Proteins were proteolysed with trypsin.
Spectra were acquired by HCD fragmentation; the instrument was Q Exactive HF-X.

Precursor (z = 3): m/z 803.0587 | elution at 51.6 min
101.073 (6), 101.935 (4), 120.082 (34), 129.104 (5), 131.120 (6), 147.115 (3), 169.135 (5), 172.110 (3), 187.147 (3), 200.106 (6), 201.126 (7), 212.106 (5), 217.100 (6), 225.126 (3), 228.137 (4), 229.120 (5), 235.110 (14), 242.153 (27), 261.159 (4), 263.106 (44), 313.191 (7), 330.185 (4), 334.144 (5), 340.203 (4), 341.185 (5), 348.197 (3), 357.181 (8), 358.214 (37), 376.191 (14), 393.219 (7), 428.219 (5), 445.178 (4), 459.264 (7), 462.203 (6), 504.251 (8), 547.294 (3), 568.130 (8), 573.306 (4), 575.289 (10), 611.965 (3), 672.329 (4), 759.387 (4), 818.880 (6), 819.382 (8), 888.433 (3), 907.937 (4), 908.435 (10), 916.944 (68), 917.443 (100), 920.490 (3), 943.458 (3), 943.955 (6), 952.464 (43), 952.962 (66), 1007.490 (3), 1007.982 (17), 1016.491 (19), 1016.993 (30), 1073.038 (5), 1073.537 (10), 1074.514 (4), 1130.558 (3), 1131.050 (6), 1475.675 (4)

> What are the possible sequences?
FDIQAPVSEFNRDEWNTPNK [0.99]

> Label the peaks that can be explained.
imm(Q) at 101.073 | imm(F) at 120.082 | y1-H2O at 129.104 | y1 at 147.115 | int QA-CO at 172.110 | int QA at 200.106 | int DI-CO at 201.126 | int PN at 212.106 | int DI at 229.120 | a2 at 235.110 | int IQ at 242.153 | y2 at 261.159 | b2 at 263.106 | int IQA at 313.191 | y3-H2O at 340.203 | y3-NH3 at 341.185 | a3 at 348.197 | int DIQ at 357.181 | y3 at 358.214 | b3 at 376.191 | int DIQA at 428.219 | y4 at 459.264 | b4 at 504.251 | a5 at 547.294 | y5 at 573.306 | b5 at 575.289 | y6 at 759.387 | y13^2 at 818.880 | y13^2+i at 819.382 | y7 at 888.433 | y15-H2O^2 at 907.937 | y15-NH3^2 at 908.435 | y15^2 at 916.944 | y15^2+i at 917.443 | y16-H2O^2 at 943.458 | y16-NH3^2 at 943.955 | y16^2 at 952.464 | y16^2+i at 952.962 | y17-H2O^2 at 1007.490 | y17-NH3^2 at 1007.982 | y17^2 at 1016.491 | y17^2+i at 1016.993 | y18^2 at 1073.038 | y18^2+i at 1073.537 | y19^2 at 1130.558 | y19^2+i at 1131.050

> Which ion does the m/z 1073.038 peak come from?
The peak at m/z 1073.038 belongs to y18^2, i.e. the last 18 residues (IQAPVSEFNRDEWNTPNK), charge 2+.